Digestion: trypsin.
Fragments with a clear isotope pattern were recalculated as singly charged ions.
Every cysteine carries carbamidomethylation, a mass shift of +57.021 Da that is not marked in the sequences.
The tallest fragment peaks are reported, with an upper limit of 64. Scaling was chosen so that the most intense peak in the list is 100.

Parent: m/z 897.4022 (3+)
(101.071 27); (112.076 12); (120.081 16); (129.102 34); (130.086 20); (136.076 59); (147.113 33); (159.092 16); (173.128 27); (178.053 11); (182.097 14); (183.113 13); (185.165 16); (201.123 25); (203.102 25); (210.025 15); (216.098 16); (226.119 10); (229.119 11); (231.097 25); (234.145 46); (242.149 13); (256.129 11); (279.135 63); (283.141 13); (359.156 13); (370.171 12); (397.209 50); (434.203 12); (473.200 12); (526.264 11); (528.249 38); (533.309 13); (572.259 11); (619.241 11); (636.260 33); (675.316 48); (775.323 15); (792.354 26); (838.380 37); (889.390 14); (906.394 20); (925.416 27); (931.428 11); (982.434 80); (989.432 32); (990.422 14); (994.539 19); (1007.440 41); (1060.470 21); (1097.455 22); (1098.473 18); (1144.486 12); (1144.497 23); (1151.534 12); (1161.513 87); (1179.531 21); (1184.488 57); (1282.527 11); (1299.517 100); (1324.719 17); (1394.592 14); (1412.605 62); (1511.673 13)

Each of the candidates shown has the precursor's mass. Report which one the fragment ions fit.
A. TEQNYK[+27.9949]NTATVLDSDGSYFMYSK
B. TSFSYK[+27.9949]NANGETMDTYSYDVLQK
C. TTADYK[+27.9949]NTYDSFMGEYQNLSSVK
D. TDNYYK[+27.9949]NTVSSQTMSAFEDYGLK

TEQNYK[+27.9949]NTATVLDSDGSYFMYSK (A). Matched fragment ions of the b and y series: 21 for A, 2 for B, 3 for C and 1 for D.

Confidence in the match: 90%
Assignments: 147.113 y1 +K, 234.145 y2 +S, 397.209 y3 +Y, 528.249 y4 +M, 675.316 y5 +F, 838.380 y6 +Y, 925.416 y7 +S, 982.434 y8 +G, 1097.455 y9 +D, 1184.488 y10 +S, 1299.517 y11 +D, 1412.605 y12 +L, 1511.673 y13 +V, 231.097 b2 +TE, 359.156 b3 +Q, 473.200 b4 +N, 636.260 b5 +Y, 792.354 b6 +K[+27.9949], 906.394 b7 +N, 1007.440 b8 +T, 1179.531 b10 +AT, 129.102 y1-18, 130.086 y1-17, 1394.592 y12-18, 619.241 b5-17, 775.323 b6-17, 989.432 b8-18, 990.422 b8-17, 1060.470 b9-18, 1161.513 b10-18, 203.102 a2, 1151.534 a10, 173.128 internal TV-28, 183.113 internal TV-18, 201.123 internal TV, 216.098 internal NT, 229.119 internal LD, 434.203 internal NYK[+27.9949], 101.071 Imm-Q, 120.081 Imm-F, 136.076 Imm-Y